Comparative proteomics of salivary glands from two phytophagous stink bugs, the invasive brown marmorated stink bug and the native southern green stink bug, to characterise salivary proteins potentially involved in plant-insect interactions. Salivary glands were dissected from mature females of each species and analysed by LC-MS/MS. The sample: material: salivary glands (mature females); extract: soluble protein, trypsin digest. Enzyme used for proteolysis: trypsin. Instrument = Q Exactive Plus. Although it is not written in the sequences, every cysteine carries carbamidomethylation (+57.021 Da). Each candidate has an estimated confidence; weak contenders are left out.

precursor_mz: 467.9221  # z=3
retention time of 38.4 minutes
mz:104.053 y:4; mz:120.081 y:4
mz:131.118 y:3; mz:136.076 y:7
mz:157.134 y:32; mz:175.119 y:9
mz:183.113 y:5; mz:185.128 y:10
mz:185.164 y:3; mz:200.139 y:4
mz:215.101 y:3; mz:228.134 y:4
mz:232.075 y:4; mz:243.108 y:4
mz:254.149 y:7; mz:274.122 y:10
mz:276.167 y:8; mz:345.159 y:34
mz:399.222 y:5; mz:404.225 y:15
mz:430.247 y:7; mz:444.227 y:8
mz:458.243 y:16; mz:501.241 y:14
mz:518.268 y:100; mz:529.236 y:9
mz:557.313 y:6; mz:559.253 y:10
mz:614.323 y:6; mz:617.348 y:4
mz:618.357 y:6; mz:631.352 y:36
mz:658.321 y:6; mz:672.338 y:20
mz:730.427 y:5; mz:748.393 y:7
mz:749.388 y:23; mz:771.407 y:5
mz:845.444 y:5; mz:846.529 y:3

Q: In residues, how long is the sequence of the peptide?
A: Residue count: 12.

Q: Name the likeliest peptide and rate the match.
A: LCAIVDVINQTR
Conf.: almost certain
Also possible: nothing close

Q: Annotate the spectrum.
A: 175.119 (y1), 276.167 (y2), 404.225 (y3), 518.268 (y4), 631.352 (y5), 730.427 (y6), 845.444 (y7), 274.122 (b2), 345.159 (b3), 458.243 (b4), 557.313 (b5), 672.338 (b6), 771.407 (b7), 501.241 (y4-NH3), 614.323 (y5-NH3), 430.247 (a4), 157.134 (internal AI-CO), 185.128 (internal AI), 200.139 (internal IN-CO), 215.101 (internal VD), 228.134 (internal IN), 232.075 (internal CA), 243.108 (internal NQ), 399.222 (internal AIVD), 444.227 (internal CAIV)

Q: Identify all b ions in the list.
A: b2, b3, b4, b5, b6 and b7.